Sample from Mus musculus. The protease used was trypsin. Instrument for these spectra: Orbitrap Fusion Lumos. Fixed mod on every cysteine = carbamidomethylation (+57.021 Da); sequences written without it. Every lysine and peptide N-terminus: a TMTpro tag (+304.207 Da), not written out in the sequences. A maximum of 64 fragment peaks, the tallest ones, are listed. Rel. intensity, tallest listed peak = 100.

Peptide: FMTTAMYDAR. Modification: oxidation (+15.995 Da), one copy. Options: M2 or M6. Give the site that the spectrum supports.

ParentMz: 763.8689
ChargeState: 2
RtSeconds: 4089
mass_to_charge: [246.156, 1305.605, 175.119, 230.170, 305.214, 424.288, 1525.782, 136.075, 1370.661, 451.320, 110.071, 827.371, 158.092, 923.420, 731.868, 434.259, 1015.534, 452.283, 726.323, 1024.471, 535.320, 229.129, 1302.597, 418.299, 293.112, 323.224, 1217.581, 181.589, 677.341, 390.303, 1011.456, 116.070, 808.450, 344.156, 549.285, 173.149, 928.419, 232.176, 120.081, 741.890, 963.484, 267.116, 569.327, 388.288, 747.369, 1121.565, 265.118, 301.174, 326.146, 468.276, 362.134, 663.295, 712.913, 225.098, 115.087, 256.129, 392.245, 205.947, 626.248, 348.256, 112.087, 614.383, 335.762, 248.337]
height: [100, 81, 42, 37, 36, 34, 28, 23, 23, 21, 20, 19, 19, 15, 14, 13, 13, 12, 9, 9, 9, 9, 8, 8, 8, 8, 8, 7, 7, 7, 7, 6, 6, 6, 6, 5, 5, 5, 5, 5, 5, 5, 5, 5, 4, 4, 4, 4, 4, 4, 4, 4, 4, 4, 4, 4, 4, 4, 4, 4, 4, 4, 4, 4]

y6 at 726.323, y7 at 827.371 and y8 at 928.419 can be matched with the modification on M2, but not with it on M6. The site of modification is M2; the peptide is FM(+15.99)TTAMYDAR.

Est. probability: 99%
Fragment ions:
175.119  y1
246.156  y2
726.323  y6
827.371  y7
928.419  y8
452.283  b1
158.092  y1-NH3
229.129  y2-NH3
344.156  y3-NH3
1011.456  y9-CH4SO
535.320  b2-CH4SO
808.450  b5-CH4SO
1217.581  b8-CH4SO
424.288  a1
731.868  prec-CH4SO++
112.087  immonium R-NH3
120.081  immonium F
136.075  immonium Y
305.214  tag ion